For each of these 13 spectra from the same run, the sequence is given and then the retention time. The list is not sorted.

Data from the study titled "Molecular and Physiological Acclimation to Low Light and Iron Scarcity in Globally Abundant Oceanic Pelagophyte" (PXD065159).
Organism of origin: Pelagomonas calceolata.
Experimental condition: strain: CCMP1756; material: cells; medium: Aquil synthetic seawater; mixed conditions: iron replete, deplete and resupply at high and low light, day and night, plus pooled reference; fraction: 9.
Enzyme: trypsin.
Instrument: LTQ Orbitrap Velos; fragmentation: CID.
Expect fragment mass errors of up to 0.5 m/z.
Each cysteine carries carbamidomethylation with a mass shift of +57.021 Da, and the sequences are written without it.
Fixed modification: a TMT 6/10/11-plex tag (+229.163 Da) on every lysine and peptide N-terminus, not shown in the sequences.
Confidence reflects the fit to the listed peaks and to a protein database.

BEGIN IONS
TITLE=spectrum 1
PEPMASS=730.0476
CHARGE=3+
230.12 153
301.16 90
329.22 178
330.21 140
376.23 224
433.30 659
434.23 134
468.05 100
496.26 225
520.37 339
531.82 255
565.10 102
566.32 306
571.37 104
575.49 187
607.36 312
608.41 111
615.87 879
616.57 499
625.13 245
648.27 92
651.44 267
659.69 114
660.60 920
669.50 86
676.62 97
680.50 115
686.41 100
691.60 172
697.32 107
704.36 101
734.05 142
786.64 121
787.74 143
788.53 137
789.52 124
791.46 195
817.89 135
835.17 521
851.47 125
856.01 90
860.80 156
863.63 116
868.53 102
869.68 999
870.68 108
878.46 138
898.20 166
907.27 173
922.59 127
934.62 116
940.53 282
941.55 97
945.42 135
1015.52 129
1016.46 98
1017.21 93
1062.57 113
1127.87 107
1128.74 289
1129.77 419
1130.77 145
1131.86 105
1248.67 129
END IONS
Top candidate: SFQVDGAGASVAFDSSGK (almost certain)
Explained peaks: y1 = 376.23; y2 = 433.30; y2 M+1 = 434.23; y3 = 520.37; b9²⁺ = 531.82; b10-H2O²⁺ = 566.32; b10²⁺ = 575.49; y4 = 607.36; y4 M+1 = 608.41; b11-H2O²⁺ = 615.87; b11²⁺ = 625.13; b12-H2O²⁺ = 651.44; b12²⁺ = 660.60; b13²⁺ = 734.05; b14²⁺ = 791.46; b15²⁺ = 835.17; y6-H2O = 851.47; b16-H2O²⁺ or y6 = 869.68; b16²⁺ = 878.46; b17-H2O²⁺ = 898.20; b17²⁺ = 907.27; b7 = 934.62; y7 = 940.53; y7 M+1 = 941.55; b9 = 1062.57; b11 = 1248.67
RT: 53.4 min

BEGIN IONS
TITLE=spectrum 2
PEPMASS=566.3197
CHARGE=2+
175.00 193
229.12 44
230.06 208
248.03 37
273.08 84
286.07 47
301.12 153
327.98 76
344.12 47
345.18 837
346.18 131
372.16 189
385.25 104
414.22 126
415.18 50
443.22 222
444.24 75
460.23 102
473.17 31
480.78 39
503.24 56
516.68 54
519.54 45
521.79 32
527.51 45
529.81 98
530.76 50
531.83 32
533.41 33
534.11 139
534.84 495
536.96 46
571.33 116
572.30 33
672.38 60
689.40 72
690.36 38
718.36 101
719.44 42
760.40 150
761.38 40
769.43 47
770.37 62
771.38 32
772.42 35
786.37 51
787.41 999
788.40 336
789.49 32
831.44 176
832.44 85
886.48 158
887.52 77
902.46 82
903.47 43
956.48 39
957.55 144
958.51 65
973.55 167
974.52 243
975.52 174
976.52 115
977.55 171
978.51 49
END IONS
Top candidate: AAAQTDVAR (almost certain)
Explained peaks: y1 = 175.00; y2-NH3 = 229.12; b1 = 301.12; y3 = 345.18; b2 = 372.16; b3 = 443.22; b3 M+1 = 444.24; y4 = 460.23; b4 = 571.33; b4 M+1 = 572.30; b5 = 672.38; y6 = 689.40; y6 M+1 = 690.36; y7 = 760.40; y7 M+1 = 761.38; b6-H2O = 769.43; b6-NH3 = 770.37; b6-NH3 M+1 = 771.38; b6 = 787.41; b6 M+1 = 788.40; y8 = 831.44; y8 M+1 = 832.44; b7 = 886.48; b7 M+1 = 887.52; b8 = 957.55; b8 M+1 = 958.51
RT: 21.4 min

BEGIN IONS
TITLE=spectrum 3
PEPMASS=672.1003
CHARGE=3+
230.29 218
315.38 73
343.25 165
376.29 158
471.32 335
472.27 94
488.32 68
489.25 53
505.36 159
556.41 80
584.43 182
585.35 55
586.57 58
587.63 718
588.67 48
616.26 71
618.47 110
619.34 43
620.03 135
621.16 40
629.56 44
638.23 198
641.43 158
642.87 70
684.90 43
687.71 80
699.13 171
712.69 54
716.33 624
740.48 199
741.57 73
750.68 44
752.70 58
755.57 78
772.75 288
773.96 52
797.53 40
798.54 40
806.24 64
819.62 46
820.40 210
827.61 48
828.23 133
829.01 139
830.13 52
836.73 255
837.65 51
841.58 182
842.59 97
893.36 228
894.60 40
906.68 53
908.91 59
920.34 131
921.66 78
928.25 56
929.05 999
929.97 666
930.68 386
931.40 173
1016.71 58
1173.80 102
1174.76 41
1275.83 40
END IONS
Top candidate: LQIGVTPTKIEK (almost certain)
Explained peaks: b1 = 343.25; y1 = 376.29; b2 = 471.32; b2 M+1 = 472.27; y2 = 505.36; a3 = 556.41; b3 = 584.43; b3 M+1 = 585.35; y6²⁺ = 587.63; y3 = 618.47; y3 M+1 = 619.34; y7²⁺ = 638.23; b4 = 641.43; y8²⁺ = 687.71; b9²⁺ = 699.13; y9²⁺ = 716.33; b5 = 740.48; b5 M+1 = 741.57; b10²⁺ = 755.57; y10²⁺ = 772.75; b11²⁺ = 820.40; y11-H2O²⁺ = 827.61; y11²⁺ = 836.73; b6 = 841.58; b6 M+1 = 842.59; y6 = 1173.80; y6 M+1 = 1174.76
RT: 49.3 min

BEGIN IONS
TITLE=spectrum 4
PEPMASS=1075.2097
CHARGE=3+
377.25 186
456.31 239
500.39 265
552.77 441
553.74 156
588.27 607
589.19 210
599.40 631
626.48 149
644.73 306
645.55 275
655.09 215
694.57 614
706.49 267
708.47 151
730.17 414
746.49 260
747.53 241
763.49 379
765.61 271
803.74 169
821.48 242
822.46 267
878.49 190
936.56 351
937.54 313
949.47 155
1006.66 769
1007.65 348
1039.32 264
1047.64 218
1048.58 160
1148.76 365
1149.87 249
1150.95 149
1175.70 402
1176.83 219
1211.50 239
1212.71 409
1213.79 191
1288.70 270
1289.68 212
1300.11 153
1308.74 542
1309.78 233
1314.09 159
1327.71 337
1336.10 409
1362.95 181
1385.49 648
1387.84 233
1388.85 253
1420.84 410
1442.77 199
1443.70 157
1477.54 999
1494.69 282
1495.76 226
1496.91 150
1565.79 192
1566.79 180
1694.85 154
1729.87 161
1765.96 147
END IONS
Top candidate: GAAAVFGEDGALVAAEAWCAAGADHAVAIPR (almost certain)
Explained peaks: y4 = 456.31; b4 = 500.39; b5 = 599.40; y6 = 626.48; y13²⁺ = 655.09; b13²⁺ = 694.57; b14²⁺ = 730.17; b6 = 746.49; y7 = 763.49; b15²⁺ = 765.61; y8 = 878.49; y9 or b18-H2O²⁺ = 949.47; y10 = 1006.66; y10 M+1 = 1007.65; b9 = 1047.64; b9 M+1 = 1048.58; y12 = 1148.76; y12 M+1 = 1149.87; b11 = 1175.70; b11 M+1 = 1176.83; y24²⁺ = 1211.50; b12 = 1288.70; b12 M+1 = 1289.68; b25²⁺ = 1300.11; y13 = 1308.74; y13 M+1 = 1309.78; y27²⁺ = 1362.95; b13 = 1387.84; b13 M+1 = 1388.85; y14 = 1494.69; y14 M+1 = 1495.76; y15 = 1565.79; y15 M+1 = 1566.79; y16 = 1694.85; b17 = 1729.87; y17 = 1765.96
RT: 71.4 min

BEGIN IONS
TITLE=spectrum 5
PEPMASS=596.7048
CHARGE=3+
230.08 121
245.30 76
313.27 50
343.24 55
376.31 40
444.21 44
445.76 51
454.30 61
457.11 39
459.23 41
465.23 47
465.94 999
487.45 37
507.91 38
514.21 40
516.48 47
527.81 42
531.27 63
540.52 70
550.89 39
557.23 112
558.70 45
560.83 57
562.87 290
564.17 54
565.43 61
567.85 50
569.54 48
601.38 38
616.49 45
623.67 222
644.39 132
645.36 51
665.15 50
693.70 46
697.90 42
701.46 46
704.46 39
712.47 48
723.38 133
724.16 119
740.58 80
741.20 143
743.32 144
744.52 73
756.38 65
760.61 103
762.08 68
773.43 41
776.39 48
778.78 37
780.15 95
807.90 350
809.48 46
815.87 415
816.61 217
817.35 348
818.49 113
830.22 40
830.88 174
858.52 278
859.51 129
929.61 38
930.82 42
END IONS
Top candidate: ITSLVDAVVKER (almost certain)
Explained peaks: b1 = 343.24; b2 = 444.21; y6²⁺ = 465.94; b3 = 531.27; b4 = 644.39; b4 M+1 = 645.36; y11²⁺ = 723.38; b5 or b10²⁺ = 743.32; y4 = 760.61; b11²⁺ = 807.90; b6 = 858.52; y5 = 859.51; b7 = 929.61
RT: 61.7 min

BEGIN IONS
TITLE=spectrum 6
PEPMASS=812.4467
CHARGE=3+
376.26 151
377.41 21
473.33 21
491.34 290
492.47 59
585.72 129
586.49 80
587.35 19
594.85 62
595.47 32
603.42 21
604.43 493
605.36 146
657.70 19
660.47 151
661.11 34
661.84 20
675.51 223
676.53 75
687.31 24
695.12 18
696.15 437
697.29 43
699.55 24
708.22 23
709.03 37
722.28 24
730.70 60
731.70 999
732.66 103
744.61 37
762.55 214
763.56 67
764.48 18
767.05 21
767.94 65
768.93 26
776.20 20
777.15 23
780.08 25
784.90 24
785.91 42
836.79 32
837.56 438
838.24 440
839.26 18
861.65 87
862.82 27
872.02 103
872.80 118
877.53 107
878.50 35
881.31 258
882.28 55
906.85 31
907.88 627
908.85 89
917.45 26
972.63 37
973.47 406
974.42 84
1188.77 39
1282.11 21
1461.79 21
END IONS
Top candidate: AAGDDAFPTIMAAIVSAIDK (almost certain)
Explained peaks: y1 = 376.26; y1 M+1 = 377.41; y2-H2O = 473.33; y2 = 491.34; y2 M+1 = 492.47; b10-H2O²⁺ = 585.72; b10²⁺ = 594.85; y3 = 604.43; y3 M+1 = 605.36; b11²⁺ = 660.47; y4 = 675.51; y4 M+1 = 676.53; b12²⁺ = 696.15; y12²⁺ or b13²⁺ = 731.70; y5-H2O = 744.61; y5 = 762.55; y5 M+1 = 763.56; y13²⁺ = 780.08; b15²⁺ = 837.56; y6 = 861.65; y6 M+1 = 862.82; b16-H2O²⁺ = 872.02; b7 = 877.53; b7 M+1 = 878.50; b16²⁺ = 881.31; b17-H2O²⁺ = 907.88; b18²⁺ = 973.47; b10 = 1188.77
RT: 79.2 min

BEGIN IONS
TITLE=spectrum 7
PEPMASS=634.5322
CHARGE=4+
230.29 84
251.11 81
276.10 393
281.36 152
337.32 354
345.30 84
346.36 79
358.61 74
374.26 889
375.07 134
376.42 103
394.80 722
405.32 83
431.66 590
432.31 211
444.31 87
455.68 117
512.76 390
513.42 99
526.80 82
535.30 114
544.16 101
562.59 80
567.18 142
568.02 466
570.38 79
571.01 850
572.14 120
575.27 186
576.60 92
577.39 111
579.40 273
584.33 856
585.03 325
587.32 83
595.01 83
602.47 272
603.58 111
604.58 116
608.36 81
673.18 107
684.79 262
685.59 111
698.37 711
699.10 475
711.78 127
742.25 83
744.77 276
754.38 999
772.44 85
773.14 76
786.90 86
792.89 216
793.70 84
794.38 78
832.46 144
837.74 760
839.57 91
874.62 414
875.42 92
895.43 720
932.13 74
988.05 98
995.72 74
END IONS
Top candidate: DRGDDTYDIDYDDGERETR (almost certain)
Explained peaks: b2²⁺ = 251.11; y2 = 276.10; y4²⁺ = 281.36; b4²⁺ = 337.32; b1 = 345.30; y6²⁺ = 374.26; b5²⁺ = 394.80; y3 = 405.32; y7²⁺ = 431.66; b7²⁺ = 526.80; y9²⁺ = 571.01; b8²⁺ = 584.33; y11²⁺ = 684.79; b10²⁺ = 698.37; y12²⁺ = 742.25; b17³⁺ = 754.38; b12²⁺ = 837.74; y14²⁺ = 874.62; y15²⁺ = 932.13; b15²⁺ = 988.05
RT: 34.9 min

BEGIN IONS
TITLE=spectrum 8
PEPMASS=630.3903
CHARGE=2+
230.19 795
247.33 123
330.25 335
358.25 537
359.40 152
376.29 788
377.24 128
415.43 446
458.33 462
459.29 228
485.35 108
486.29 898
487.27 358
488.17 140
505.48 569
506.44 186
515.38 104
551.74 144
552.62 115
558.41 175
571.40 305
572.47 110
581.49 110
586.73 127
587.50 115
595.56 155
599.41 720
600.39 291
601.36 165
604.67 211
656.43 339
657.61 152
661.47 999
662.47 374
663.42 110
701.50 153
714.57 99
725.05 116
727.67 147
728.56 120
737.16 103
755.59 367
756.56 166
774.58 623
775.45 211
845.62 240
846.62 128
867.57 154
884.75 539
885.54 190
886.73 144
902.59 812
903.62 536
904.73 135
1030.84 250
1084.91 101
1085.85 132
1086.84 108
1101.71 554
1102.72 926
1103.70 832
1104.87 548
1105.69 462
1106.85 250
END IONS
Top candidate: QGALGVEK (almost certain)
Explained peaks: a1 = 330.25; b1 = 358.25; b1 M+1 = 359.40; y1 = 376.29; y1 M+1 = 377.24; b2 = 415.43; a3 = 458.33; b3 = 486.29; b3 M+1 = 487.27; y2 = 505.48; y2 M+1 = 506.44; b4-H2O = 581.49; b4 = 599.41; b4 M+1 = 600.39; b5 = 656.43; b5 M+1 = 657.61; y4 = 661.47; y4 M+1 = 662.47; b6 = 755.59; y5 = 774.58; y5 M+1 = 775.45; y6 = 845.62; y6 M+1 = 846.62; b7-NH3 = 867.57; y7 = 902.59; y7 M+1 = 903.62
RT: 38.6 min

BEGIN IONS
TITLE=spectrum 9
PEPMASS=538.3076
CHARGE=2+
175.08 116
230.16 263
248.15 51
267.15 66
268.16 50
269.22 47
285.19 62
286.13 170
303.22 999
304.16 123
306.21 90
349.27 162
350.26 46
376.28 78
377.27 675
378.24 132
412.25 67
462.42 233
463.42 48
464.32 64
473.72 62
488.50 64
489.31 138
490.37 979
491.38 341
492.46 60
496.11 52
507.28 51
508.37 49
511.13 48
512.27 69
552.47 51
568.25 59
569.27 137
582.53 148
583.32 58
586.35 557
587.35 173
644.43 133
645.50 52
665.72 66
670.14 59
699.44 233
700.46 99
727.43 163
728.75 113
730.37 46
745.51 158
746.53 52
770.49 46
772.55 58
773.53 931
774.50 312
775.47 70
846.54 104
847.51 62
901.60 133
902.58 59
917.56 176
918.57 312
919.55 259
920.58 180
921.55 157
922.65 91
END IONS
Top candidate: FIPGEQR (almost certain)
Explained peaks: y1 = 175.08; y2-NH3 = 286.13; y2 = 303.22; a1 = 349.27; b1 = 377.27; b1 M+1 = 378.24; a2 = 462.42; y4 = 489.31; b2 = 490.37; b2 M+1 = 491.38; y5-H2O = 568.25; y5-NH3 or b3-H2O = 569.27; y5 = 586.35; b4 = 644.43; b4 M+1 = 645.50; y6 = 699.44; y6 M+1 = 700.46; a5 = 745.51; b5 = 773.53; b5 M+1 = 774.50; b6 = 901.60; b6 M+1 = 902.58
RT: 41.8 min

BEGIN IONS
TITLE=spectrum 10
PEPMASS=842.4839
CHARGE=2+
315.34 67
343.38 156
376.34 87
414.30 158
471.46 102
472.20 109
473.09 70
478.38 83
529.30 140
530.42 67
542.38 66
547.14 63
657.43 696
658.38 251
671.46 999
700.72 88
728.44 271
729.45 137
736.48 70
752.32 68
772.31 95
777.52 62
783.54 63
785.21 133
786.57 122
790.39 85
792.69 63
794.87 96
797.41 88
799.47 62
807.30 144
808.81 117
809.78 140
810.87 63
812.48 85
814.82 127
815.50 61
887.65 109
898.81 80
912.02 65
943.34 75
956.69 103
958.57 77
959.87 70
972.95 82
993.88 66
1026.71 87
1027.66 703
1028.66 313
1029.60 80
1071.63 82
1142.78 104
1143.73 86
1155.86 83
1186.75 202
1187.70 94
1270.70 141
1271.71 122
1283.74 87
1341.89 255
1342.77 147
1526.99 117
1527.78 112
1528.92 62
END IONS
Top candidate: LAGADALGGAEQILR (almost certain)
Explained peaks: a1 = 315.34; b1 = 343.38; b2 = 414.30; b3 = 471.46; y4 = 529.30; y4 M+1 = 530.42; b4 = 542.38; b5 = 657.43; y5 = 658.38; y14²⁺ = 671.46; b6 = 728.44; y6 = 729.45; y7 = 786.57; y9 = 956.69; b10 = 1026.71; y10 = 1027.66; y10 M+1 = 1028.66; y11 = 1142.78; y11 M+1 = 1143.73; y13 = 1270.70; y13 M+1 = 1271.71; b12 = 1283.74
RT: 60.1 min

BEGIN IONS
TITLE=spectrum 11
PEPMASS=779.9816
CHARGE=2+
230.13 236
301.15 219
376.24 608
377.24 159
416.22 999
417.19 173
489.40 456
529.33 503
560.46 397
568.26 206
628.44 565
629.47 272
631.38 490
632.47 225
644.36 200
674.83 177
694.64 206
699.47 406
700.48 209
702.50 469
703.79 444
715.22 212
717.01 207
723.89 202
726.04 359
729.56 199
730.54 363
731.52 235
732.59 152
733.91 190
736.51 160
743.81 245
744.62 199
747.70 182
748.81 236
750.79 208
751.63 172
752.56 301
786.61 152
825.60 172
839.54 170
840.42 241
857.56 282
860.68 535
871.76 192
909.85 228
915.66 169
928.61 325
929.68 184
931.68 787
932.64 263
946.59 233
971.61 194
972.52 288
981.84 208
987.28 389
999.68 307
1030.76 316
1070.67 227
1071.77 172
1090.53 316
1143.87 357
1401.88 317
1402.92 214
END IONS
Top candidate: ADIVASAAAALK (almost certain)
Explained peaks: b1 = 301.15; y1 = 376.24; y1 M+1 = 377.24; b2 = 416.22; b2 M+1 = 417.19; y2 = 489.40; b3 = 529.33; y3 = 560.46; b4 = 628.44; b4 M+1 = 629.47; y4 = 631.38; y4 M+1 = 632.47; b5 = 699.47; b5 M+1 = 700.48; y5 = 702.50; b6 = 786.61; b7-H2O = 839.54; b7 = 857.56; y7 = 860.68; b8 = 928.61; b8 M+1 = 929.68; y8 = 931.68; y8 M+1 = 932.64; a9 = 971.61; b9 = 999.68; y9 = 1030.76; b10 = 1070.67; b10 M+1 = 1071.77; y10 = 1143.87
RT: 61.7 min

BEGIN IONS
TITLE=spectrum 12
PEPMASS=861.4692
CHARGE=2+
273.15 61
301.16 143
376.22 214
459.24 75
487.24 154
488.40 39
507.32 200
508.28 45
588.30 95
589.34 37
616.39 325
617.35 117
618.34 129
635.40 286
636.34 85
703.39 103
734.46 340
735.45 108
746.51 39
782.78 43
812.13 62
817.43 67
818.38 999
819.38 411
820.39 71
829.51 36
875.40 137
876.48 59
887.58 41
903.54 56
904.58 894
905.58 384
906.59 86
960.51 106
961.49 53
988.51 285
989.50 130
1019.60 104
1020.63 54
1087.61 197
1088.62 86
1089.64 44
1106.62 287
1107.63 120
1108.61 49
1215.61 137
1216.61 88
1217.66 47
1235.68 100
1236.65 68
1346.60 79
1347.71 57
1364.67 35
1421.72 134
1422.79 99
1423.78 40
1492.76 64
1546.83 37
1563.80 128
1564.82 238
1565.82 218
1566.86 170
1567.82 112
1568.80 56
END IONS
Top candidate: AWESDGIVQMK (almost certain)
Explained peaks: a1 = 273.15; b1 = 301.16; y1 = 376.22; a2 = 459.24; b2 = 487.24; b2 M+1 = 488.40; y2 = 507.32; y2 M+1 = 508.28; a3 = 588.30; b3 = 616.39; y3-NH3 or y9²⁺ = 618.34; y3 = 635.40; y3 M+1 = 636.34; b4 = 703.39; y4 = 734.46; y4 M+1 = 735.45; b5 = 818.38; b5 M+1 = 819.38; y5-H2O = 829.51; b6 = 875.40; b6 M+1 = 876.48; y6-NH3 = 887.58; y6 = 904.58; y6 M+1 = 905.58; a7 = 960.51; b7 = 988.51; b7 M+1 = 989.50; y7 = 1019.60; y7 M+1 = 1020.63; b8 = 1087.61; y8 = 1106.62; y8 M+1 = 1107.63; b9 = 1215.61; b9 M+1 = 1216.61; y9 = 1235.68; y9 M+1 = 1236.65; b10 = 1346.60; b10 M+1 = 1347.71; y10 = 1421.72; y10 M+1 = 1422.79
RT: 54.1 min

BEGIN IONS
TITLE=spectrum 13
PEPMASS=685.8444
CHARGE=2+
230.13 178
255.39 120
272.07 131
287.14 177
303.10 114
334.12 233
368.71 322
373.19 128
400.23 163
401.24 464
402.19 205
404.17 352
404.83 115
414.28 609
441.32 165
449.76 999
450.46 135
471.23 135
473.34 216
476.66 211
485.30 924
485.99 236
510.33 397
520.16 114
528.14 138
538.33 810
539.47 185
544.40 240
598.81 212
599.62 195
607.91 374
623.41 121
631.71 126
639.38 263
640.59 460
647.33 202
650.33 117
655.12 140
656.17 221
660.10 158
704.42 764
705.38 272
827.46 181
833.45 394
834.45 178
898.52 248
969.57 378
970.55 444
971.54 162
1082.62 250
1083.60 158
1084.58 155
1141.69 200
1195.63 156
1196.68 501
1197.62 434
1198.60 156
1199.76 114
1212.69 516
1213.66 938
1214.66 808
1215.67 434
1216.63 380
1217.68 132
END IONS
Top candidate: GNHECAAINR (almost certain)
Explained peaks: b1 = 287.14; b2 = 401.24; b5²⁺ = 414.28; b6²⁺ = 449.76; y4 = 473.34; y8²⁺ = 485.99; a3 = 510.33; b3 = 538.33; b3 M+1 = 539.47; y5 = 544.40; a4 = 639.38; b4-NH3 = 650.33; y6 = 704.42; y6 M+1 = 705.38; b5 = 827.46; y7 = 833.45; y7 M+1 = 834.45; b6 = 898.52; b7 = 969.57; y8 = 970.55; y8 M+1 = 971.54; b8 = 1082.62; b8 M+1 = 1083.60; y9 = 1084.58; b9 = 1196.68; b9 M+1 = 1197.62
RT: 14.6 min